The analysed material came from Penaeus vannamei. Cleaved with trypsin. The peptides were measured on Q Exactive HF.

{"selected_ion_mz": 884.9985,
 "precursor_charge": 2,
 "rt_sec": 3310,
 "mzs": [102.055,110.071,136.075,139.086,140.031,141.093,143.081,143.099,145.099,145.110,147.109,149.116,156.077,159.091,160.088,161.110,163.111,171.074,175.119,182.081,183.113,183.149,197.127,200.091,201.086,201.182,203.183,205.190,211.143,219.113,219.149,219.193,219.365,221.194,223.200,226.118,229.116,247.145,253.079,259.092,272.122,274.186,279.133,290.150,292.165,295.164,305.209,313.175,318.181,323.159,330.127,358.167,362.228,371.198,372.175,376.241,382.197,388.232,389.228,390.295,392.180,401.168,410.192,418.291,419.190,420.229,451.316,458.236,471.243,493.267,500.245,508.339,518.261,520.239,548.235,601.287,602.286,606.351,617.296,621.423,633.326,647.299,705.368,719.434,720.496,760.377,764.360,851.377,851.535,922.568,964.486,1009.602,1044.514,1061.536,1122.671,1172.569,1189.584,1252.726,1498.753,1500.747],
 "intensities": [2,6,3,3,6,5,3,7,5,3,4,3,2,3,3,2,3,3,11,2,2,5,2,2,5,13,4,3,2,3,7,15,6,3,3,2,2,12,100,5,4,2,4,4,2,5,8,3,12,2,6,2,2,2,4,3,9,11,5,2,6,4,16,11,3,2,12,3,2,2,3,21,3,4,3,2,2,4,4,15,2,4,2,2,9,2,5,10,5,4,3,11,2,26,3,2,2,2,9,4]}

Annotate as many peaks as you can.
451.32 (y1 +K(itraq8)) | 508.34 (y2 +G) | 621.42 (y3 +L) | 720.50 (y4 +V) | 851.54 (y5 +M) | 922.57 (y6 +A) | 1009.60 (y7 +S) | 1122.67 (y8 +I) | 247.15 (b2 +VF) | 318.18 (b3 +A) | 518.26 (b5 +AE) | 647.30 (b6 +E) | 760.38 (b7 +I) | 500.25 (b5-H2O) | 219.15 (a2) | 272.12 (internal-AAE) | 290.15 (internal-FAA) | 330.13 (internal-AEE) | 372.18 (internal-EEI) | 401.17 (internal-AAEE) | 419.19 (internal-FAAE) | 102.06 (immonium E)

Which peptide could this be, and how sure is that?
VFAAEEISAMVLGK(itraq8)
Certainty: 0.99

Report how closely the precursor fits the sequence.
Theoretical m/z 884.9947; mass error +4.3 ppm.

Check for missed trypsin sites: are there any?
Missed sites: 0.

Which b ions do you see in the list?
b2, b3, b5, b6 and b7.